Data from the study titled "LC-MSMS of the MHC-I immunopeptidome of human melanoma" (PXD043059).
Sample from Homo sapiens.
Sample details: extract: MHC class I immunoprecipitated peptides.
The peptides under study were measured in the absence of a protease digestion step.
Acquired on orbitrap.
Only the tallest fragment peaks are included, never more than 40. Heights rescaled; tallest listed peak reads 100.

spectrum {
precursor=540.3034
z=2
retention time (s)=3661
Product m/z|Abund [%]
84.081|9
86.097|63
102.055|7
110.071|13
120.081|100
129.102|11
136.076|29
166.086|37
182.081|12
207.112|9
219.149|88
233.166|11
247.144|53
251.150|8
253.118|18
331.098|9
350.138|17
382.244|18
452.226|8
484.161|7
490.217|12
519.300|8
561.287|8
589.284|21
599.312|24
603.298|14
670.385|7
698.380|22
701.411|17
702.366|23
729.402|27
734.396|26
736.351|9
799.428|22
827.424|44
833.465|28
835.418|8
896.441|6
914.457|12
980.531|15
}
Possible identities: {"VFVNTHHIL": 0.99}
Formula: C51H78N14O12
Error: -0.1 ppm
Share of listed intensity explained: 51%
Cleavages seen: 6 of 8
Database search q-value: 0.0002
Taxon: Homo sapiens
Measured neutral mass: 1078.592 Da
Fragment ions: imm F = 120.081, a2 = 219.149, imm L/I = 86.097, b2 = 247.144, y7 = 833.465, y6 = 734.396, y3 = 382.244, y8 = 980.531, imm H = 110.071, internal NTHH = 490.217, internal VNTH = 452.226, internal HI = 251.150, y4 = 519.300, b7 = 835.418